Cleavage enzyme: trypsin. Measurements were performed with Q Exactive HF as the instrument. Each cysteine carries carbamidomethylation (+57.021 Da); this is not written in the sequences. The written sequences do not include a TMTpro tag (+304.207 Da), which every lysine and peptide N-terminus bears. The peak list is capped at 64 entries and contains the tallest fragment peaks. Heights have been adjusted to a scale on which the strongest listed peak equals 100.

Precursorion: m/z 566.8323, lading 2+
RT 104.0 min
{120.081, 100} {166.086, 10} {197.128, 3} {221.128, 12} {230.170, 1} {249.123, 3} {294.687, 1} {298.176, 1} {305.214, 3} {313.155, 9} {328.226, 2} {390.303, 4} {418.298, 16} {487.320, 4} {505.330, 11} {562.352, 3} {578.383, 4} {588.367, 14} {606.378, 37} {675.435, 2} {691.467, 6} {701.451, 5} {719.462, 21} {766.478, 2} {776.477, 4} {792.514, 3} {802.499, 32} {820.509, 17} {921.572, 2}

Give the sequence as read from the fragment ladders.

For the precursor at m/z 566.8323 in charge state 2+, the neutral mass is 1131.650 Da.

b series | from N-terminus | start H+ (1.007):
b1 418.298: +417.291 = L/I with the terminal +304.21
b2 505.330: +87.032 = S
b3 606.378: +101.048 = T
b4 719.462: +113.084 = L/I
b5 820.509: +101.047 = T
Taking water and the last b ion from MH+ leaves 294.14 = perhaps F + F

Reading, N- to C-terminus: LSTLT<294.14> (unresolved stretches are given as masses). I and L are not distinguished.

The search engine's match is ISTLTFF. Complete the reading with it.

FF accounts for the 294.14 gap (calc. 294.137).
The whole peptide comes to 1131.650 Da, against 1131.650 measured.

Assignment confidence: 0.99
Assigned peaks: 120.081 = imm(F) | 606.378 = b3 | 802.499 = b5-H2O | 719.462 = b4 | 820.509 = b5 | 418.298 = b1 | 588.367 = b3-H2O | 221.128 = int TF-CO | 505.330 = b2 | 166.086 = y1 | 313.155 = y2 | 691.467 = a4 | 701.451 = b4-H2O | 390.303 = a1 | 487.320 = b2-H2O | 578.383 = a3 | 305.214 = cleaved tag | 249.123 = int TF | 792.514 = a5